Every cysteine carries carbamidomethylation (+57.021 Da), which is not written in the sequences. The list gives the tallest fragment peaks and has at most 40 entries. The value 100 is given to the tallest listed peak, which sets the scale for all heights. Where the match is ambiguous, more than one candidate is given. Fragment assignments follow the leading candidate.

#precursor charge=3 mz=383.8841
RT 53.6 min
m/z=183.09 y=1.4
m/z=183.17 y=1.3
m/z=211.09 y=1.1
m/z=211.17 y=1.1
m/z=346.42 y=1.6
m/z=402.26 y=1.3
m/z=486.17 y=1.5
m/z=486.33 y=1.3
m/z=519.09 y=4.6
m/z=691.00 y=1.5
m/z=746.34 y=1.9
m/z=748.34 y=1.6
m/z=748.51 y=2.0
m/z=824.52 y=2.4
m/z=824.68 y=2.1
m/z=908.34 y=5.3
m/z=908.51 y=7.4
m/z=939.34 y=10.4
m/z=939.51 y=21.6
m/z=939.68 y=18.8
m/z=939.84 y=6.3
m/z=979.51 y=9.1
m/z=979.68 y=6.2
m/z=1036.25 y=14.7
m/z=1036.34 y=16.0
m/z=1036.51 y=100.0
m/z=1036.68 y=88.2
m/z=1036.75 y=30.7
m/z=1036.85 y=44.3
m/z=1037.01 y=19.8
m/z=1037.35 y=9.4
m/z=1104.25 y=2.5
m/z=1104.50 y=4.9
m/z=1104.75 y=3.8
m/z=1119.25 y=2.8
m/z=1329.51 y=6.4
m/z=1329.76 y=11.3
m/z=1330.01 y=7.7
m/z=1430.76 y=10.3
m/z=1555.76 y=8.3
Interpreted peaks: nothing assigned
Top candidate: none found
Precursor neutral mass: 1148.630 Da

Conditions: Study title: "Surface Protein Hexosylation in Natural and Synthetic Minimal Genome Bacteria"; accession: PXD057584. Organisms in this study: Mycoplasmoides genitalium G37 and Mycoplasma mycoides subsp. capri str. GM12. The study tests whether the surface protein hexosylation system, which uses hexoses cleaved from exogenous oligosaccharides, is conserved in minimal-genome mycoplasmas, including the synthetic minimal bacterium JCVI-Syn3A. Membrane-enriched proteins were digested and analysed by LC-MS/MS to find hexosylated peptides and sites. Sample details: strain: JCVI-Syn3A; material: membrane-enriched cell fraction; genotype: synthetic minimal genome; medium: SP4 medium with 3 mg/mL maltose; time: stationary phase; extract: trypsin/Lys-C digest, C18 cleanup. Protein cleavage by trypsin. Data were collected on LTQ Orbitrap Velos Pro. Fragments were measured at unit resolution, so match them within 0.5 m/z.